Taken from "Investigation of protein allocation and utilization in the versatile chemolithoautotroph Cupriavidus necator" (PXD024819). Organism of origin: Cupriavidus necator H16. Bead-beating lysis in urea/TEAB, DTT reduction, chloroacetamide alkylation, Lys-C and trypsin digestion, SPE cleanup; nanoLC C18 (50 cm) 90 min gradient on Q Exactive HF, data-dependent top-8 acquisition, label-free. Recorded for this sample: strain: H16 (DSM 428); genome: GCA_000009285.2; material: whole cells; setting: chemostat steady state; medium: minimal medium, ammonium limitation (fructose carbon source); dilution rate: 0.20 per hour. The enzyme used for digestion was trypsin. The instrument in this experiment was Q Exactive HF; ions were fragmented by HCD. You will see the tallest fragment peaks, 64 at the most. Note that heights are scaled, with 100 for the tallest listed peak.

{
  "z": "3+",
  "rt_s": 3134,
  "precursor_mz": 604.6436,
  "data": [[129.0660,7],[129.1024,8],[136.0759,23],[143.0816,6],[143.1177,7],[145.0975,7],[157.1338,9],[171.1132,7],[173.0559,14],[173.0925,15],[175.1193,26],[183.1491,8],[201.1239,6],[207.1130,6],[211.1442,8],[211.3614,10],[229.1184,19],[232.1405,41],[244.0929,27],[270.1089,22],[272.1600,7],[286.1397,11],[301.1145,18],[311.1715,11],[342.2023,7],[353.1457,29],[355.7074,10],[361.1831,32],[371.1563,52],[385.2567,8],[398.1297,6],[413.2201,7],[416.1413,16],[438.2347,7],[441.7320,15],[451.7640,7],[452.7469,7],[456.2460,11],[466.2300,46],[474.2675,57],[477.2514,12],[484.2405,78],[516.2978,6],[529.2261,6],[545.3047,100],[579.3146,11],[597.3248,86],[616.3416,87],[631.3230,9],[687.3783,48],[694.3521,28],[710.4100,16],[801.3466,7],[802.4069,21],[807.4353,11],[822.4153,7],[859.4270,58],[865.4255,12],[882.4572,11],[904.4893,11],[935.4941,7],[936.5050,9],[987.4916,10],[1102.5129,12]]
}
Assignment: [Delta:H(2)C(2)]-ENTIIIDGAGDAAAIEGR 0.85; anything else 0.15
Precursor error: +1.6 ppm | From protein: Chaperonin GroEL (groEL, Q0KDR7) | Taxon: Cupriavidus necator
Ions assigned: y1 at 175.1193 | y2 at 232.1405 | y3 at 361.1831 | y4 at 474.2675 | y5 at 545.3047 | y6 at 616.3416 | y7 at 687.3783 | y8 at 802.4069 | y9 at 859.4270 | y11 at 987.4916 | y12 at 1102.5129 | b2 at 270.1089 | b3 at 371.1563 | b4 at 484.2405 | b5 at 597.3248 | b6 at 710.4100 | b8 at 882.4572 | b3-H2O at 353.1457 | b4-H2O at 466.2300 | b5-H2O at 579.3146 | b8-NH3 at 865.4255 | a4 at 456.2460 | internal GA at 129.0660 | internal AA at 143.0816 | internal DG at 173.0559 | internal ID-CO at 201.1239 | internal ID at 229.1184 | internal DGA at 244.0929 | internal IDG at 286.1397 | internal DGAG at 301.1145 | internal IID at 342.2023